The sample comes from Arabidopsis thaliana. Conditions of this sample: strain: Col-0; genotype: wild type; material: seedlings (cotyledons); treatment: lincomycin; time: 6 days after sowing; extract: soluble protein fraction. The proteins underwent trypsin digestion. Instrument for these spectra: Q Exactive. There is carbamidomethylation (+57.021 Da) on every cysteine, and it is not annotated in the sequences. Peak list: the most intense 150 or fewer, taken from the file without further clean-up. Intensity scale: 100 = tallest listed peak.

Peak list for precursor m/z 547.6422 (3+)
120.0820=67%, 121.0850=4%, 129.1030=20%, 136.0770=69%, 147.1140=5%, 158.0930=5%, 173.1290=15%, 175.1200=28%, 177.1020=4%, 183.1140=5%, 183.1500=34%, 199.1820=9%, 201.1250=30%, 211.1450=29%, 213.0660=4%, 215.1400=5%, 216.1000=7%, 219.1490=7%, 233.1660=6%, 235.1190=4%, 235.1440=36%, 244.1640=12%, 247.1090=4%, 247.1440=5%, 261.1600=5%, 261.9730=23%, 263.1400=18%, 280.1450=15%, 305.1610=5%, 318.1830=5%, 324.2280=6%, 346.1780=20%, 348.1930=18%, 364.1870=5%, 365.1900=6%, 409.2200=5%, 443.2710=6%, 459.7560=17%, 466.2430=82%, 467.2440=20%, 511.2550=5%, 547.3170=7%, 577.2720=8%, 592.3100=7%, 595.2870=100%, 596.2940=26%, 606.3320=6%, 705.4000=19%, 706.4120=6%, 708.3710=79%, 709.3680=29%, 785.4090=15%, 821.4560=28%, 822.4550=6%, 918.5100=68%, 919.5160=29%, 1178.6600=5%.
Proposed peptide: VYTVFLPLIEGSFR
Probability correct: 0.99
Modifications: none
Molecular formula: C80H121N17O20
Theoretical neutral mass: 1639.8974 Da
Error: +4.5 ppm
Neutral mass: 1639.905 Da
Ion assignments: imm F = 120.0820, imm F 13C = 121.0850, imm Y = 136.0770, y1-NH3 = 158.0930, int TV-CO = 173.1290, y1 = 175.1200, int TV-H2O = 183.1140, int LP-CO = 183.1500, int TV = 201.1250, int LP = 211.1450, int VF-CO = 219.1490, int FL-CO = 233.1660, a2 = 235.1440, int VF = 247.1440, int FL = 261.1600, b2 = 263.1400, y2-NH3 = 305.1610, int LPL = 324.2280, b3-H2O = 346.1780, int TVF = 348.1930, b3 = 364.1870, y3 = 409.2200, y8 2+ = 459.7560, y4 = 466.2430, y4 13C = 467.2440, int YTVF = 511.2550, y5-H2O = 577.2720, b5-H2O = 592.3100, y5 = 595.2870, y5 13C = 596.2940, b6-H2O = 705.4000, y6 = 708.3710, y6 13C = 709.3680, y7 = 821.4560, y7 13C = 822.4550, y8 = 918.5100, y8 13C = 919.5160, y10 = 1178.6600